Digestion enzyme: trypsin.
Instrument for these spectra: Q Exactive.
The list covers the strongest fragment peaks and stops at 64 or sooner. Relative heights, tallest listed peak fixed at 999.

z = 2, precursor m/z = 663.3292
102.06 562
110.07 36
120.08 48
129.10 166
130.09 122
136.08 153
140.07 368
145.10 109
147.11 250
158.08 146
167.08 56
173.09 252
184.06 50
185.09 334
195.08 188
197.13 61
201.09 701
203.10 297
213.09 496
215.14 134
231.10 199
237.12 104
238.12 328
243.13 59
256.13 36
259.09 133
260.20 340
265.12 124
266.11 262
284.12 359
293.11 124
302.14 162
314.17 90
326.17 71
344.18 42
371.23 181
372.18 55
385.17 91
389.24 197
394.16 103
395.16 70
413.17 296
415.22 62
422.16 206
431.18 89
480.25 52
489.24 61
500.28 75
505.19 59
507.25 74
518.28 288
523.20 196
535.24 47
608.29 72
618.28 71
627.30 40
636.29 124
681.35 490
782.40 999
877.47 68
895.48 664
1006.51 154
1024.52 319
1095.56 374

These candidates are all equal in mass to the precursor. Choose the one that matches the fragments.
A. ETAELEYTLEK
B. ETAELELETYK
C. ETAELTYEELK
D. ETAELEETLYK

It's C: ETAELTYEELK. Matched b and y ions per candidate: 9 for A, 8 for B, 12 for C and 8 for D.

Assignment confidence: 99%
What each peak is: 147.11 is y1 +K, 260.20 is y2 +L, 389.24 is y3 +E, 518.28 is y4 +E, 681.35 is y5 +Y, 782.40 is y6 +T, 895.48 is y7 +L, 1024.52 is y8 +E, 1095.56 is y9 +A, 231.10 is b2 +ET, 302.14 is b3 +A, 431.18 is b4 +E, 129.10 is y1-H2O, 130.09 is y1-NH3, 371.23 is y3-H2O, 500.28 is y4-H2O, 877.47 is y7-H2O, 1006.51 is y8-H2O, 213.09 is b2-H2O, 284.12 is b3-H2O, 413.17 is b4-H2O, 627.30 is b6-H2O, 102.06 is a1, 203.10 is a2, 145.10 is int. TA-CO, 173.09 is int. TA, 197.13 is int. LT-H2O, 201.09 is int. AE, 215.14 is int. LT, 237.12 is int. TY-CO, 243.13 is int. EL, 259.09 is int. EE, 265.12 is int. TY, 293.11 is int. YE, 314.17 is int. AEL, 326.17 is int. ELT-H2O, 344.18 is int. ELT, 372.18 is int. EEL, 394.16 is int. TYE, 415.22 is int. TAEL, 422.16 is int. YEE, 507.25 is int. ELTY, 523.20 is int. TYEE, 535.24 is int. YEEL, 136.08 is immonium Y